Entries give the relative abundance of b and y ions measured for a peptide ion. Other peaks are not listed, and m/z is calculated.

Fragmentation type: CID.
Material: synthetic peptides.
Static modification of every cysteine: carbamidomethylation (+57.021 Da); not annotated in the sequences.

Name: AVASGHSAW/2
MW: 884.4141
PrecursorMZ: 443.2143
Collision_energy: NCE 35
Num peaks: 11
171.113 30 b2
205.097 17 y1
242.150 12 b3
329.182 5 b4
358.162 30 y7^2
407.696 4 y8^2
523.262 2 b6
557.247 11 y5
644.279 30 y6
681.331 33 b8
715.316 100 y7

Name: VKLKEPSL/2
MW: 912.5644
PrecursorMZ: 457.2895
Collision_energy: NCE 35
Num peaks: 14
219.134 4 y2
228.171 20 b2
316.187 14 y3
341.255 6 b3
348.226 1 b6^2
391.742 14 b7^2
407.755 33 y7^2
445.229 5 y4
469.350 4 b4
573.324 15 y5
598.392 6 b5
686.408 100 y6
782.477 4 b7
814.503 2 y7

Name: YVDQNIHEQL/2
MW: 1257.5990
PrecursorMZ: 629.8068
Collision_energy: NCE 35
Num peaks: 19
260.160 9 y2
263.139 27 b2
378.166 14 b3
389.203 5 y3
498.741 40 y8^2
500.230 2 b8^2
506.225 20 b4
526.262 58 y4
548.275 7 y9^2
564.259 100 b9^2
620.267 82 b5
639.346 13 y5
733.352 18 b6
753.389 21 y6
870.410 8 b7
881.448 8 y7
996.474 94 y8
999.453 9 b8
1127.512 3 b9

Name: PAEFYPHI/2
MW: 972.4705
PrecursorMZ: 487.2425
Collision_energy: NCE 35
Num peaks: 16
169.097 18 b2
269.161 13 y2
298.140 27 b3
338.676 11 y5^2
366.214 58 y3
403.198 2 y6^2
421.695 100 b7^2
438.716 5 y7^2
445.208 15 b4
529.277 17 y4
608.271 15 b5
676.345 32 y5
705.324 9 b6
805.388 55 y6
842.383 9 b7
876.425 21 y7

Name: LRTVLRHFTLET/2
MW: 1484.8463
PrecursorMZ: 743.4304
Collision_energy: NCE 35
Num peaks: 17
270.192 3 b2
371.240 2 b3
438.780 3 b7^2
452.238 1 y7^2
470.309 2 b4
512.314 2 b8^2
562.838 4 b9^2
583.393 5 b5
608.838 2 y10^2
610.308 12 y5
619.380 11 b10^2
683.901 100 b11^2
686.888 5 y11^2
903.468 3 y7
1016.552 3 y8
1115.621 5 y9
1216.668 14 y10

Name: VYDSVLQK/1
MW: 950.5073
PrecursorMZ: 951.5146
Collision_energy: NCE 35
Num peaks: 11
275.171 5 y2
378.166 17 b3
388.255 70 y3
465.198 17 b4
487.324 13 y4
564.266 39 b5
574.356 100 y5
677.350 35 b6
689.383 44 y6
805.409 34 b7
852.446 11 y7

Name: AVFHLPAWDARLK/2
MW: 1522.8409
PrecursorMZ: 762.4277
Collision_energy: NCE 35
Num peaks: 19
416.298 1 y3
455.240 12 b4
487.335 16 y4
535.311 1 y9^2
568.324 50 b5
602.362 2 y5
603.841 4 y10^2
632.833 5 b11^2
677.375 15 y11^2
689.375 6 b12^2
726.909 2 y12^2
736.414 2 b7
788.441 2 y6
859.478 2 y7
922.493 2 b8
956.531 100 y8
1037.520 12 b9
1069.615 13 y9
1206.674 2 y10

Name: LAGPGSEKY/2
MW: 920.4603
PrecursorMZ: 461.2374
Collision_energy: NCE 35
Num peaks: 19
182.081 27 y1
185.128 31 b2
242.150 12 b3
310.176 10 y2
339.203 1 b4
340.666 8 y6^2
369.177 71 y7^2
370.701 11 b8^2
396.224 3 b5
404.695 6 y8^2
439.219 8 y3
483.256 2 b6
526.251 6 y4
583.272 6 y5
612.299 8 b7
680.325 26 y6
737.346 100 y7
740.394 24 b8
808.384 15 y8

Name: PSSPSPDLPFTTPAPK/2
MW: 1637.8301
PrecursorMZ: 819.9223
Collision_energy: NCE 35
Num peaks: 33
244.166 3 y2
272.124 7 b3
315.203 2 y3
369.177 2 b4
412.255 18 y4
429.740 2 y8^2
456.209 12 b5
486.282 4 y9^2
513.303 8 y5
543.795 2 y10^2
553.262 3 b6
592.322 15 y11^2
614.351 5 y6
635.838 9 y12^2
668.289 27 b7
684.364 80 y13^2
727.880 100 y14^2
761.419 6 y7
771.396 13 y15^2
781.373 44 b8
858.472 84 y8
878.425 8 b9
971.556 41 y9
1025.494 8 b10
1086.583 5 y10
1126.542 6 b11
1183.636 66 y11
1227.589 9 b12
1270.668 9 y12
1367.721 44 y13
1395.679 9 b14
1454.753 7 y14
1541.785 1 y15

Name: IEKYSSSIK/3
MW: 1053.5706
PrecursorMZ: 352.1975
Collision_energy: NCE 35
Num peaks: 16
130.602 3 y2^2
147.113 6 y1
217.634 2 y4^2
243.134 9 b2
260.197 2 y2
267.650 1 b4^2
311.166 3 b5^2
347.229 17 y3
371.229 1 b3
398.198 7 b7^2
406.729 42 y7^2
434.261 19 y4
454.740 3 b8^2
471.251 100 y8^2
521.293 5 y5
684.356 9 y6

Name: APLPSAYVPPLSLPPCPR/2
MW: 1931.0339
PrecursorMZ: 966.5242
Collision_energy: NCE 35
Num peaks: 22
518.784 6 y9^2
529.255 1 y4
537.303 2 b6
567.310 5 y10^2
626.308 25 y5
700.366 7 b7
739.392 4 y6
799.435 47 b8
826.424 25 y7
882.479 6 y16^2
896.488 2 b9
931.006 1 y17^2
939.508 3 y8
1036.561 3 y9
1106.625 2 b11
1133.614 100 y10
1193.656 2 b12
1232.682 11 y11
1306.741 14 b13
1395.745 7 y12
1466.782 2 y13
1650.867 3 y15